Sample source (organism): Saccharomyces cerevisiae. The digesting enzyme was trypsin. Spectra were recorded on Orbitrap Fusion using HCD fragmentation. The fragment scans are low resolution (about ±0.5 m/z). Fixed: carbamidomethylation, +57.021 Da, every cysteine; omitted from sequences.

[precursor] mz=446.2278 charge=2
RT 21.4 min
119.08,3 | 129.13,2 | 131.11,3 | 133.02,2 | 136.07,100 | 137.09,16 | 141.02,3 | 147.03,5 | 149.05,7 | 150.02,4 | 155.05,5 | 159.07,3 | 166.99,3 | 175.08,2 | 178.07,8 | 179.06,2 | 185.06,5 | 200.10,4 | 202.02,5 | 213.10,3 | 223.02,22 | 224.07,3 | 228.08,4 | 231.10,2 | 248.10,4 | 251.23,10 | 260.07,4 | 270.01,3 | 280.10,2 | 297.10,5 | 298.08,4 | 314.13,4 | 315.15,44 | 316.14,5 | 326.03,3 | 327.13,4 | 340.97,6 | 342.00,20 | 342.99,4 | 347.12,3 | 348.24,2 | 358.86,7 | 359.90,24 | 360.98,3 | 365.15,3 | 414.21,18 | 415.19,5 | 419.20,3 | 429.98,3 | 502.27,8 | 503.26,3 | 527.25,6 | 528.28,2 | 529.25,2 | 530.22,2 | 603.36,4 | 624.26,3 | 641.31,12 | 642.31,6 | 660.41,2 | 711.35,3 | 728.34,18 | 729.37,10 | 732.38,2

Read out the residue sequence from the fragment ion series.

Precursor at m/z 446.2278 and 2+, hence neutral mass 890.441 Da.

We read the y series from the C-terminus, starting from water plus a proton (19.018):
y? 155.05: +136.03 = an unresolved gap
y? 315.15: +160.10 = C(+57.02)
y? 414.21: +99.06 = V
y? 527.25: +113.04 = L/I
y? 641.31: +114.06 = N
y? 728.34: +87.03 = S
Last y -> MH+ (whole peptide): 163.11 = Y

b series, read from the N-terminus, beginning at a proton (1.007):
b2 251.23: +250.22 = a gap, perhaps H + L/I, or S + Y
b3 365.15: +113.92 = N

Sequence with mass gaps: YSNLVC<136.03>. L = Leu or Ile.

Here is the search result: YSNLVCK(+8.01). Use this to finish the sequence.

136.03 Da is K(+8.01), whose residues add up to 136.109.
Whole peptide: calculated 890.441 Da, measured 890.441.

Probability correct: 0.99
Assigned peaks: 155.05 is y1+; 315.15 is y2+; 414.21 is y3+; 527.25 is y4+; 641.31 is y5+; 728.34 is y6+; 251.23 is b2+; 365.15 is b3+; 297.10 is y2-H2O+; 624.26 is y5-NH3+; 711.35 is y6-NH3+; 347.12 is b3-H2O+; 223.02 is a2+; 415.19 is y3+ iso1; 528.28 is y4+ iso1; 642.31 is y5+ iso1; 729.37 is y6+ iso1